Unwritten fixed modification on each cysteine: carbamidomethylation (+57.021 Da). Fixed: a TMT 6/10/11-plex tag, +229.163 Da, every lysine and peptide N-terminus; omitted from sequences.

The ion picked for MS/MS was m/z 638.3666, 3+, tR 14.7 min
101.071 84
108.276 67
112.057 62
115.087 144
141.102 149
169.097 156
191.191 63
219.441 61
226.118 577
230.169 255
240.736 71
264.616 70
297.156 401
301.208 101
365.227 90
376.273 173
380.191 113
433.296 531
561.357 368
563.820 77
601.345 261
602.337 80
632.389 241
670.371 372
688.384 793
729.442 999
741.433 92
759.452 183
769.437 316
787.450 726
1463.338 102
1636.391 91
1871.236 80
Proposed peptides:
* AQTASVPQATPAQGK: 99%
PTMs: only the fixed ones
Chemical formula: C77[13C]8H143N21[15N]2O26
Calculated mass: 1912.0784 Da
Error: -0.2 ppm
Backbone bonds with an ion: 9 of 14
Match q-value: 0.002
Observed mass: 1912.078 Da
Specificity: one end was not made by the enzyme
Labelled peaks:
imm(Q)	101.071
int. PA-CO	141.102
int. PA	169.097
int. PQ	226.118
intact tag	230.169
int. PQA	297.156
b1	301.208
y5++	365.227
y1	376.273
y2	433.296
y3	561.357
y9++	563.820
b4	601.345
y4	632.389
b5-H2O	670.371
b5	688.384
y5	729.442
a6	759.452
b6-H2O	769.437
b6	787.450

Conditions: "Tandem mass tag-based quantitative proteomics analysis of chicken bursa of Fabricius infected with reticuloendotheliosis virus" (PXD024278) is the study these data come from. Derived from Gallus gallus. The study examines how reticuloendotheliosis virus infection changes the proteome of the chicken bursa of Fabricius over time. Uninfected control chickens were compared with chickens 7, 14, 21 and 28 days after intraperitoneal infection, three chickens per group, using TMT labelling with all groups pooled in each multiplexed set. Bursa ground in liquid nitrogen, TCA/acetone precipitation, SDS lysis, trypsin digestion, TMT labelling and pooling, high-pH reversed-phase fractionation into 6 fractions; nanoLC (EASY-nLC 1000) Q Exactive Plus DDA. Sample conditions: strain: specific-pathogen-free chicken; material: bursa of Fabricius; fraction: 5. The digest was prepared with trypsin. Precursors were fragmented using HCD; instrument: Q Exactive Plus.